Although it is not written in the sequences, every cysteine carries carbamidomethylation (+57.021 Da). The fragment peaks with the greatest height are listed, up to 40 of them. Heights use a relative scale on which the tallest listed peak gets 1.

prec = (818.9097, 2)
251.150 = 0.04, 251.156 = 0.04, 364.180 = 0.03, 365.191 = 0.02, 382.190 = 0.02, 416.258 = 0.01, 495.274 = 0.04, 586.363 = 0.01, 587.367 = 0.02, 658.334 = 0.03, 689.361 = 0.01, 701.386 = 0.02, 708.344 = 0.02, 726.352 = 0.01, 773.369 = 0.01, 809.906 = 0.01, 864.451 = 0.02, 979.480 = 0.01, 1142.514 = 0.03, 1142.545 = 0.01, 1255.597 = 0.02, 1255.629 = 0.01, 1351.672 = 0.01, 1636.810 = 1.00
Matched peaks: y3 +LQR (416.26), y5 +GI (586.36), y6 +D (701.39), y7 +Y (864.45), y8 +D (979.48), y9 +Y (1142.55), y10 +L (1255.63), b2 +HL (251.15), b3 +M (382.19), b4 +L (495.27), b5 +Y (658.33), b6 +D (773.37), b3-H2O (364.18), parent-H2O 2+ (809.91), parent (1636.81)
Suggested sequence: HLMLYDYDGILQR
Chance of being right: 0.99
Mods: none
Chemical formula: C74H113N19O21S
Cleavages seen: 8 of 12
Species: Saccharomyces cerevisiae
Residues the ladder does not order: H1-L2, G9-I10, L11-R13

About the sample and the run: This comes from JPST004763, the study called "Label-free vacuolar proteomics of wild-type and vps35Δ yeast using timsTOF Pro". Organism(s): Saccharomyces cerevisiae. Sample details: strain: BY4741; material: isolated vacuoles; genotype: vps35 deletion; time: stationary phase. Digestion: trypsin. Tandem mass spectra were obtained on timsTOF Pro.